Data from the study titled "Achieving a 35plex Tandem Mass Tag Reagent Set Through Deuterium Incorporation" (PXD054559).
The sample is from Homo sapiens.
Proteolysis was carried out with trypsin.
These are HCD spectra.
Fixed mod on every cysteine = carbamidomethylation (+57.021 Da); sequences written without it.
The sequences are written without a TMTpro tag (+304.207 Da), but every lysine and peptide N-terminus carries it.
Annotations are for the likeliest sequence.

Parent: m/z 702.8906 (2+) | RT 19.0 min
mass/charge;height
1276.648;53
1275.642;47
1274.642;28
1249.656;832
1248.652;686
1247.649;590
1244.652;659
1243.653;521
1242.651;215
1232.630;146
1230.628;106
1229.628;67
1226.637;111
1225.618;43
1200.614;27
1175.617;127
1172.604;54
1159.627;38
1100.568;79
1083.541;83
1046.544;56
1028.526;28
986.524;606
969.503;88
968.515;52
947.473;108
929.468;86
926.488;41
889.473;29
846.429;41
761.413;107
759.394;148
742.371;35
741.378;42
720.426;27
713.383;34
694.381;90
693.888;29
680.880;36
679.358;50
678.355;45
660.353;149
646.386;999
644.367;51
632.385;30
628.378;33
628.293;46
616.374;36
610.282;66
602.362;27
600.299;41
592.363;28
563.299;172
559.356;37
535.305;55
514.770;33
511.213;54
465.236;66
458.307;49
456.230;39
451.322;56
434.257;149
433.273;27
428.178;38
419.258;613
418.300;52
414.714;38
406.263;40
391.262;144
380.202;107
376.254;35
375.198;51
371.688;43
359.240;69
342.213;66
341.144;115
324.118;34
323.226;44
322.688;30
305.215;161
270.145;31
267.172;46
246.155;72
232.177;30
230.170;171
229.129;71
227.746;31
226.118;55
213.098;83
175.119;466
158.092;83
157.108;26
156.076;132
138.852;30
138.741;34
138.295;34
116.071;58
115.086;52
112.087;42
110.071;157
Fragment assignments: 112.087 Imm-R-NH3; 157.108 y1-H2O; 158.092 y1-NH3; 175.119 y1; 229.129 y2-NH3; 246.155 y2; 305.215 tag ion; 341.144 int(PQN[+0.9840]); 342.213 y3-NH3; 359.240 y3; 391.262 a1; 419.258 b1; 428.178 int(PQN[+0.9840]S); 458.307 y4; 559.356 y5; 616.374 a3; 628.293 int(PQN[+0.9840]STV); 628.378 y6-H2O; 644.367 b3; 646.386 y6; 693.888 precursor-H2O++; 694.381 precursor-NH3++; 741.378 b4-H2O; 742.371 b4-NH3; 759.394 b4; 761.413 y7; 846.429 b5; 889.473 y8; 929.468 b6-H2O; 947.473 b6; 968.515 y9-H2O; 969.503 y9-NH3; 986.524 y9; 1028.526 b7-H2O; 1046.544 b7; 1159.627 b8
Peptide: NPQN[+0.9840]STVLAR, probability 99%
Modifications: deamidation on N4
Mass error: -1.9 ppm
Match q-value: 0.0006
Species: Homo sapiens
Measured neutral mass: 1403.767 Da
Residues whose order the peaks leave open: none